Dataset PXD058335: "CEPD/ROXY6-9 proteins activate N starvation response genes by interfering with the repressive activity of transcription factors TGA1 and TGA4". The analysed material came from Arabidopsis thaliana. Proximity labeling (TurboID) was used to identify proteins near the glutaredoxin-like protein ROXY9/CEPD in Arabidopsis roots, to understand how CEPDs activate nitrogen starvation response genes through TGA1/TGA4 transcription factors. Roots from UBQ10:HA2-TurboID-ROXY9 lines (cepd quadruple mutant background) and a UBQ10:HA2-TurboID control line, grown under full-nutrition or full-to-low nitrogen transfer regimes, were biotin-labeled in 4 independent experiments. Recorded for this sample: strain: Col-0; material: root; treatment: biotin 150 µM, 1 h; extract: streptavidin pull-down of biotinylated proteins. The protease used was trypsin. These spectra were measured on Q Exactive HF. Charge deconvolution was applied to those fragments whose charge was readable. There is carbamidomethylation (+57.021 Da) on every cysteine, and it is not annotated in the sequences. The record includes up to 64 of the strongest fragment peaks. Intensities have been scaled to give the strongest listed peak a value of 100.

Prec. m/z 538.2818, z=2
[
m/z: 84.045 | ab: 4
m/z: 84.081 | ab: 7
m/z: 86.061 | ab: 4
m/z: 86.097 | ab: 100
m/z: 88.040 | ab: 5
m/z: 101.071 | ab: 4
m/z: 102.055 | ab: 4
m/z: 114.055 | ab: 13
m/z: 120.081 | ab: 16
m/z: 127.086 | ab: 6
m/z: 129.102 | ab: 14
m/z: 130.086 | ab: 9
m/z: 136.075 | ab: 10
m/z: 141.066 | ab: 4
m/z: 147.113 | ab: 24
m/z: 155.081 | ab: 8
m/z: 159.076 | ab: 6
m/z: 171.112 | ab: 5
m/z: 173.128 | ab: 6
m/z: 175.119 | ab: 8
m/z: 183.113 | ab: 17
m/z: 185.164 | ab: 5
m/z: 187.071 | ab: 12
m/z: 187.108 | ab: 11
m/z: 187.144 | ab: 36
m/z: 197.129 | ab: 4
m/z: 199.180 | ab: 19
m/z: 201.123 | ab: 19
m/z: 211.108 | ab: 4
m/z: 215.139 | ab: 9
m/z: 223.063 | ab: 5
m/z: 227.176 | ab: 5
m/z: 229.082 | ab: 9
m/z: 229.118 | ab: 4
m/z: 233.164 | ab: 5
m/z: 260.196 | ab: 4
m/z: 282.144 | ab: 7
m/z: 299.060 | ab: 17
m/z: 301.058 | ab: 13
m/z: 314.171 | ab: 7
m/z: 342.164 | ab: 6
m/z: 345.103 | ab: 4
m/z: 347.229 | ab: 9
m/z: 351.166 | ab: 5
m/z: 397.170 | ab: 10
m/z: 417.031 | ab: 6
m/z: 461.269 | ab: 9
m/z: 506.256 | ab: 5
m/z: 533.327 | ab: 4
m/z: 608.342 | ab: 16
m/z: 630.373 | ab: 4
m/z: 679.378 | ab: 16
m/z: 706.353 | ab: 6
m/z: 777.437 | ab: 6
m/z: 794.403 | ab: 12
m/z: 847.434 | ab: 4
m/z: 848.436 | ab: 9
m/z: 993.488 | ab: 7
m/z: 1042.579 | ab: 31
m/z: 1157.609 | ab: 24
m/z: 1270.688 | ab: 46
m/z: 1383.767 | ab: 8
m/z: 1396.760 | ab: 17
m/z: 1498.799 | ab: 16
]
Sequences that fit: {"[Gln->pyro-Glu]-QVADAFNTVK": 0.90}
Monoisotopic mass: 1074.5346 Da; Matched intensity: 25%; Observed mass: 1074.549 Da; Order not shown by the fragments: Q1-V2, T8-V9
Peaks accounted for: 84.045 (a1); 84.081 (immonium K-NH3); 88.040 (immonium D); 101.071 (immonium Q); 120.081 (immonium F); 129.102 (y1-H2O); 130.086 (y1-NH3); 147.113 (y1); 183.113 (a2); 211.108 (b2); 282.144 (b3); 347.229 (y3); 397.170 (b4); 461.269 (y4); 608.342 (y5); 679.378 (y6); 794.403 (y7); 847.434 (y8-H2O)